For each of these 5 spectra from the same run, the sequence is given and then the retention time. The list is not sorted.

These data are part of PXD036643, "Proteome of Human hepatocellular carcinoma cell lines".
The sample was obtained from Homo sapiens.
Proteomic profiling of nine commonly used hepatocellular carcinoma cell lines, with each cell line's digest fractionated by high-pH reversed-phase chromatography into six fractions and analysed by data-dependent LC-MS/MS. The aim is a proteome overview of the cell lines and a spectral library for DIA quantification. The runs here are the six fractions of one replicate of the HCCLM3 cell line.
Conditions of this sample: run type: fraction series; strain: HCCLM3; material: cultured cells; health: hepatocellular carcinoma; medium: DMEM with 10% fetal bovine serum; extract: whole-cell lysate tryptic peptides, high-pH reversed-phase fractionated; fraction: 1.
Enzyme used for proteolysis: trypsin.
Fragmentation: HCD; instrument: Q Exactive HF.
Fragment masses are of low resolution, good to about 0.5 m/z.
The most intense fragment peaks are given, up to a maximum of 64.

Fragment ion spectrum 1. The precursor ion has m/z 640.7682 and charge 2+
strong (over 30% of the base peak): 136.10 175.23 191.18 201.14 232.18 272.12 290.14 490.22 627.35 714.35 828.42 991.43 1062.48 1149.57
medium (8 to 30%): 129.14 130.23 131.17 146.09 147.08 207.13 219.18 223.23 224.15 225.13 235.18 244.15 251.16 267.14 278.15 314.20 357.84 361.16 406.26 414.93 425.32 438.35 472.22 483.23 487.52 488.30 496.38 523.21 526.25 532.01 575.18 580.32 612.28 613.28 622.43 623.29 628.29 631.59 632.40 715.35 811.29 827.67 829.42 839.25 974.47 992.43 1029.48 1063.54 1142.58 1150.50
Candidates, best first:
* MSAYNSHEEGR	high, 99%
Fragment ions:
mz,ion
136.10,Imm-Y
175.23,y1
191.18,a2
201.14,b2-H2O
219.18,b2
232.18,y2
272.12,b3-H2O
290.14,b3
314.20,y5++
357.84,y6++
361.16,y3
414.93,y7++
425.32,a4
472.22,y4-H2O
490.22,y4
496.38,y8++
532.01,y9++
627.35,y5
628.29,y5 M+1
714.35,y6
715.35,y6 M+1
828.42,y7
829.42,y7 M+1
974.47,y8-NH3
991.43,y8
992.43,y8 M+1
1062.48,y9
1063.54,y9 M+1
1149.57,y10
1150.50,y10 M+1
Recorded at 13.4 min

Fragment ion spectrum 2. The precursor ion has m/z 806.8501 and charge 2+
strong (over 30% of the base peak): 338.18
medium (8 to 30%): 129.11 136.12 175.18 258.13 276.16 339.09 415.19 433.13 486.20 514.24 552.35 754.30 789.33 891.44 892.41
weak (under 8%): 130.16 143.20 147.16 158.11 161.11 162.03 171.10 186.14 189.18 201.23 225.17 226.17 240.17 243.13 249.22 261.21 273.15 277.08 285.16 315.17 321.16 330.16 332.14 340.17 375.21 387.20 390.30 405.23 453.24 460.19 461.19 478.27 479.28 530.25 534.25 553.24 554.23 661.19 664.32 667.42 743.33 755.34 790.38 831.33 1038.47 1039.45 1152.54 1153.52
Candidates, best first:
* STSGQNFHSDVDYR	high, 99%
Fragment ions:
mz,ion
136.12,Imm-Y
158.11,y1-NH3
161.11,a2
171.10,b2-H2O
175.18,y1
189.18,b2
258.13,b3-H2O
276.16,b3
315.17,b4-H2O
321.16,y2-NH3
338.18,y2
433.13,a5
453.24,y3
461.19,b5
534.25,y4-H2O
552.35,y4
553.24,y4 M+1
667.42,y5
754.30,y6
755.34,y6 M+1
891.44,y7
892.41,y7 M+1
1038.47,y8
1039.45,y8 M+1
1152.54,y9
1153.52,y9 M+1
Recorded at 24.8 min

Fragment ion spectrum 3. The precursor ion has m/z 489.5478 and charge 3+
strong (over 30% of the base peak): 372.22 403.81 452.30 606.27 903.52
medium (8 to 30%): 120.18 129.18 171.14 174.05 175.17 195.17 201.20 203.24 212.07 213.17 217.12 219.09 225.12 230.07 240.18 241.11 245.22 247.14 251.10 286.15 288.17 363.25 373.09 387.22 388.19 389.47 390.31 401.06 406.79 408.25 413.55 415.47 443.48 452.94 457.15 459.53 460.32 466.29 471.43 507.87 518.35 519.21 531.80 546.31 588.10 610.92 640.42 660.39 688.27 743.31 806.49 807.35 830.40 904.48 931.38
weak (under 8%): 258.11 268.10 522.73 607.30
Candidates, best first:
* QEFMTSHSEAGSR	high, 99%
Fragment ions:
mz,ion
120.18,Imm-F
175.17,y1
230.07,a2
258.11,b2
372.22,y7++
388.19,b3-NH3
390.31,y4
403.81,y11+++
519.21,y5
522.73,y10-H2O++
531.80,y10++
606.27,y6
607.30,y6 M+1
743.31,y7
830.40,y8
931.38,y9
Recorded at 19.3 min

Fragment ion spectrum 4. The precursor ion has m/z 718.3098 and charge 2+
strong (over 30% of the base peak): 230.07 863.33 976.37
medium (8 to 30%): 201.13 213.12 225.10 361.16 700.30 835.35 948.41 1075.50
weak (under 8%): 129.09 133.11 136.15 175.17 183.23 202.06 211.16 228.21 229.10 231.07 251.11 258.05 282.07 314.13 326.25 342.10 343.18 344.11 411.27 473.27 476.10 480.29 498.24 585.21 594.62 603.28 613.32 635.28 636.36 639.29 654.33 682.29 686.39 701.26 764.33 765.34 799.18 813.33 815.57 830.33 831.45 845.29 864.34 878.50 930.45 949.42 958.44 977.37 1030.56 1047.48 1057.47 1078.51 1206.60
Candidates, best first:
* SHGSESDYIVMPN	high, 99%
Fragment ions:
mz,ion
133.11,y1
136.15,Imm-Y
213.12,y2-NH3
225.10,b2
230.07,y2
282.07,b3
361.16,y3
480.29,b5-H2O
498.24,b5
585.21,b6
682.29,b7-H2O
700.30,b7
701.26,b7 M+1
835.35,a8
845.29,b8-H2O
863.33,b8
864.34,b8 M+1
948.41,a9
958.44,b9-H2O
976.37,b9
977.37,b9 M+1
1047.48,a10
1057.47,b10-H2O
1075.50,b10
1206.60,b11
Recorded at 44.2 min

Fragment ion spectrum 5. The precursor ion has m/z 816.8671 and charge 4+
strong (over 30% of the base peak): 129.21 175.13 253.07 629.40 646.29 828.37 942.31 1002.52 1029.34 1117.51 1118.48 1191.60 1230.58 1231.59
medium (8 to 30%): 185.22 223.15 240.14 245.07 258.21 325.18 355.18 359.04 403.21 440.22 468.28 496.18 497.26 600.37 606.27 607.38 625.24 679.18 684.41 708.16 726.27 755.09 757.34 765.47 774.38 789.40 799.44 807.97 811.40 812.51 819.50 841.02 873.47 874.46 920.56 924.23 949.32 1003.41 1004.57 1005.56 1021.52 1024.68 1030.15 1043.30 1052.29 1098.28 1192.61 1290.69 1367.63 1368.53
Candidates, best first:
* HDGADETSEKEQQEAIEHIDEVQNEIDR	high, 99%
Fragment ions:
mz,ion
175.13,y1
253.07,b2
403.21,y3
496.18,b5
600.37,b11++
625.24,b6
646.29,y5
679.18,b18+++
684.41,y11++
708.16,b7-H2O
726.27,b7
757.34,y6-NH3
774.38,y6
819.50,b15-H2O++
828.37,b15++
841.02,y14++
873.47,y7
942.31,b9
949.32,b17++
1002.52,y8
1003.41,y8 M+1
1043.30,y27+++
1098.28,y18++
1117.51,y9
1118.48,y9 M+1
1230.58,y10
1231.59,y10 M+1
1367.63,y11
Recorded at 55.7 min